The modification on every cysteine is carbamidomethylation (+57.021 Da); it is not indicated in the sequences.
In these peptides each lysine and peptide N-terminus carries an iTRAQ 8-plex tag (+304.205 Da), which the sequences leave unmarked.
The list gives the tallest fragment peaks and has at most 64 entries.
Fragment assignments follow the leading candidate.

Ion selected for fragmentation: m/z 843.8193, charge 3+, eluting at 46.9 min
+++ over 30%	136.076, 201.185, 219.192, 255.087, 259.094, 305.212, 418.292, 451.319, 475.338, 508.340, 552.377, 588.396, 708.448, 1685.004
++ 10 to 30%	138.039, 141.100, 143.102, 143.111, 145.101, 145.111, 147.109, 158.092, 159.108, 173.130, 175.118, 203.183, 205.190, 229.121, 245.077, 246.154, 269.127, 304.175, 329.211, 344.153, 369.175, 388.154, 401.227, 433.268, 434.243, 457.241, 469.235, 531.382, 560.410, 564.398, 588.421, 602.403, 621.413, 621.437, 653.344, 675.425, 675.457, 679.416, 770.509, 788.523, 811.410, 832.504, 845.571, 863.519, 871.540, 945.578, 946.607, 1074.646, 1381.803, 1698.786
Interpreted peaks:
* 136.08 = Imm-Y
* 246.15 = y2-NH3++
* 305.21 = whole tag
* 418.29 = b1
* 451.32 = y1
* 508.34 = y2
* 560.41 = a3
* 588.40 = b3
* 621.41 = y3
* 675.43 = b4
* 708.45 = y4
* 770.51 = b5-H2O
* 788.52 = b5
* 1074.65 = b8
Rank 1: LGISLGTQILDENYSLGK
Confidence: confident, 98%
Could also be: n/a
Molecular formula: C99[13C]14H189N27[15N]2O35; Calculated monoisotopic mass: 2528.4311 Da; Mass error: +2.0 ppm; Share of listed intensity explained: 33%; Bonds covered: 9 of 17; From protein: Protein EXORDIUM (Ahy_B07g086166, A0A444Y952); Position in protein: 109-126; Protein's organism: Arachis hypogaea; Neutral mass: 2528.436 Da

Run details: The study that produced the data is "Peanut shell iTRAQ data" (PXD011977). The sample originates from Arachis hypogaea. Recorded for this sample: run type: fraction series; material: shell; extract: high-pH reversed-phase peptide fraction; itraq channels: mixed treatment conditions. Peptides were generated by digestion with trypsin. MS used: TripleTOF 5600.